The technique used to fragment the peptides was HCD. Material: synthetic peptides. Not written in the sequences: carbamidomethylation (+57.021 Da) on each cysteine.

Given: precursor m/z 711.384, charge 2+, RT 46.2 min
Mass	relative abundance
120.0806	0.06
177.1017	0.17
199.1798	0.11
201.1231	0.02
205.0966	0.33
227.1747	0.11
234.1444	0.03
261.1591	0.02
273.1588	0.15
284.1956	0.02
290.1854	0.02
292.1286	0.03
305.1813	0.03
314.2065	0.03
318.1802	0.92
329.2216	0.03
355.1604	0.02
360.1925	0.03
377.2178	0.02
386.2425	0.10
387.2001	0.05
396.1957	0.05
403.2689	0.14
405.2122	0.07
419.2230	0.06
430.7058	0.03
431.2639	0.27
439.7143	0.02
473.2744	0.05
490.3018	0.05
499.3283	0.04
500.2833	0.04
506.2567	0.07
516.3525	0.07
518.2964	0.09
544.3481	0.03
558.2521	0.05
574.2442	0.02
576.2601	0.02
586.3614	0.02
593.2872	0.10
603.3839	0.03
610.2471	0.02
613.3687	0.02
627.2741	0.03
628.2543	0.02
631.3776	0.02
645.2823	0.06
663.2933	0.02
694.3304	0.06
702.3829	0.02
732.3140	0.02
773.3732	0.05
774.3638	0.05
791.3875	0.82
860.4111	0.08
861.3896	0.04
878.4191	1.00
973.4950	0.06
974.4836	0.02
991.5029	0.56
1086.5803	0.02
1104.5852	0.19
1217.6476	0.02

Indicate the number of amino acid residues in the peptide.
Its length is 14 residues.

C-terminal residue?
Residue: lysine (K).

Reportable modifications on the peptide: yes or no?
No modifications to list.

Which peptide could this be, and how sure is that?
1. GFLLLSPTSSNASK 99%

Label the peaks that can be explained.
imm. F (120.0806), a2 (177.1017), int(LL-CO) (199.1798), int(LS) (201.1231), b2 (205.0966), int(LL) (227.1747), y2 (234.1444), int(FL) (261.1591), a3 (290.1854), y3 (305.1813), int(LLS) (314.2065), b3 (318.1802), y8++ (396.1957), a4 (403.2689), y4 (419.2230), y9-H2O++ (430.7058), b4 (431.2639), y9++ (439.7143), y5 (506.2567), a5 (516.3525), b5 (544.3481), int(PTSSNA) (558.2521), y6-NH3 (576.2601), y6 (593.2872), a6 (603.3839), b6-H2O (613.3687), b6 (631.3776), y7 (694.3304), prec-H2O++ (702.3829), y8-H2O (773.3732), y8-NH3 (774.3638), y8 (791.3875), y9-H2O (860.4111), y9-NH3 (861.3896), y9 (878.4191), y10-H2O (973.4950), y10-NH3 (974.4836), y10 (991.5029), y11-H2O (1086.5803), y11 (1104.5852)